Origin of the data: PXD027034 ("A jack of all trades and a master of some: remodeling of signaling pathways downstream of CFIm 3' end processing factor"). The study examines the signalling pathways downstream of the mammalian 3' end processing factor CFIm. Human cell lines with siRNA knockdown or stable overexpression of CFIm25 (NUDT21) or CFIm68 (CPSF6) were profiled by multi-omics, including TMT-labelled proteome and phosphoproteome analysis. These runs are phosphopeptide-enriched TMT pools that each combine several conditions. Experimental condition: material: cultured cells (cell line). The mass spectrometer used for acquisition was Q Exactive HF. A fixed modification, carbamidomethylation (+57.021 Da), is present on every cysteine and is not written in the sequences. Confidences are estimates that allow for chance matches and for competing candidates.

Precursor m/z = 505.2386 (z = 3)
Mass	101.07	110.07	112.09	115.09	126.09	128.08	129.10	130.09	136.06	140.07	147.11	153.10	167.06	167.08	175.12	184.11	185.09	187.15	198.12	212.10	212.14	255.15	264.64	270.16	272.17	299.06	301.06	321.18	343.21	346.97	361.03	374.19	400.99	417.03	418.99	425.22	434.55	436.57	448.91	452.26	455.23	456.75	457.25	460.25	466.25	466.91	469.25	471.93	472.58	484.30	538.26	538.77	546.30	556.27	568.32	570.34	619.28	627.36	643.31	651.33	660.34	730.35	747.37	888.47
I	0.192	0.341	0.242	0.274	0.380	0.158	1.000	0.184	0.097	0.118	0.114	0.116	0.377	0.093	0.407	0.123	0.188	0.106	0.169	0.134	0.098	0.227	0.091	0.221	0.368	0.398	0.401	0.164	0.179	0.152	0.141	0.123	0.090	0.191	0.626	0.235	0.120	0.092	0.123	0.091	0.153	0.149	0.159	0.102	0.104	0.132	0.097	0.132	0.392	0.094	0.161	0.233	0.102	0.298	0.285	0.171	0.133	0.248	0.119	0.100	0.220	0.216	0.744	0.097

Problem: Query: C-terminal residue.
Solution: K (lysine).

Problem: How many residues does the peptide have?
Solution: Number of residues: 13.

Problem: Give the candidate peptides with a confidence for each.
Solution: AAS[Phospho]KDTISNNREK
Conf.: 98%
Other contenders: none in contention

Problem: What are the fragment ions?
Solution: 129.10 y1-H2O, 747.37 y6, 472.58 parent-H3PO4+++, 556.27 b6-H3PO4, 115.09 a2, 112.09 imm R-NH3, 538.77 y9++, 660.34 y5, 730.35 y6-NH3, 130.09 y1-NH3, 455.23 b5-H3PO4, 212.10 b3-H3PO4, 374.19 y6++, 643.31 y5-NH3, 147.11 y1, 546.30 y4

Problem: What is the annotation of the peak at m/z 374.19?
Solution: At m/z 374.19 the ion is y6++, which denotes the last 6 residues (SNNREK), charge 2+.

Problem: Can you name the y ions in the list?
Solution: y1, y4, y5, y6 and y9.

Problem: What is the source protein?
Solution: E3 ubiquitin-protein ligase TRIP12 (TRIP12, Q14669), residues 1076 to 1088.